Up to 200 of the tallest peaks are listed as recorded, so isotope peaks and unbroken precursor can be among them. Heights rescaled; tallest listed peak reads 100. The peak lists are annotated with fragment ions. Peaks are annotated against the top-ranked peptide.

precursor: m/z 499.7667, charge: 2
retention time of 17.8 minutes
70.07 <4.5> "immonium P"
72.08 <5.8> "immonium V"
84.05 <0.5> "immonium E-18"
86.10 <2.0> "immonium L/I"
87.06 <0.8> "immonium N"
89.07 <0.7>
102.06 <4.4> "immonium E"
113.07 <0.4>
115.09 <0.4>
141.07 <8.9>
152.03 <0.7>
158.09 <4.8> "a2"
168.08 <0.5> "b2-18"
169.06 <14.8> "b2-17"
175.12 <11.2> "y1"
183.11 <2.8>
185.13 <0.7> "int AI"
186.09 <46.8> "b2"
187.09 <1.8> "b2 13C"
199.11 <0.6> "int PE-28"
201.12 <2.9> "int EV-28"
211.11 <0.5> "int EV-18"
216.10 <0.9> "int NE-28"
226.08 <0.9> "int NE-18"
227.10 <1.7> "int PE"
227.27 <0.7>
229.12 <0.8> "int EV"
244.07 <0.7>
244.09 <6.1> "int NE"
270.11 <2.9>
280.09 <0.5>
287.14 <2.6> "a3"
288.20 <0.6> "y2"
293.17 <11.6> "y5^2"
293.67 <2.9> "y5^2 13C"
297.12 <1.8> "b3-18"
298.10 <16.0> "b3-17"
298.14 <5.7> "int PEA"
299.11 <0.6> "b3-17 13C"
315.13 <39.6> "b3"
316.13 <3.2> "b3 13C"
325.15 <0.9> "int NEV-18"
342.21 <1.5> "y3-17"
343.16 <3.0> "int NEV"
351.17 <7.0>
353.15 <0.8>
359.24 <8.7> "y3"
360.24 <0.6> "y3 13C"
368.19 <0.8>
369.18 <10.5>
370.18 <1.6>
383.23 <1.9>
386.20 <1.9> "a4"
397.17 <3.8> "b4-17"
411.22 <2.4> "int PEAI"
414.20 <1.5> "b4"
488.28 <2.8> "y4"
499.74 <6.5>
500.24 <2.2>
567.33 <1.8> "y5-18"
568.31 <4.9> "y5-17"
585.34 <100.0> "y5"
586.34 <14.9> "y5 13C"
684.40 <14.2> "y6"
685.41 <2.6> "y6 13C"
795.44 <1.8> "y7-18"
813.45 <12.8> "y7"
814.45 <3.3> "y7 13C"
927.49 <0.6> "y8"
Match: ANEVPEAIR
Confidence: 0.99
Chemical formula: C42H71N13O15
Error: -0.4 ppm
Explained intensity: 88%
Precursor neutral mass: 997.519 Da

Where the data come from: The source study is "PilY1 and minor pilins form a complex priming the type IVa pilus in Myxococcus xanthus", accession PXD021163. The sample derives from Myxococcus xanthus DK 1622. enzyme=trypsin. Acquisition instrument: Q Exactive.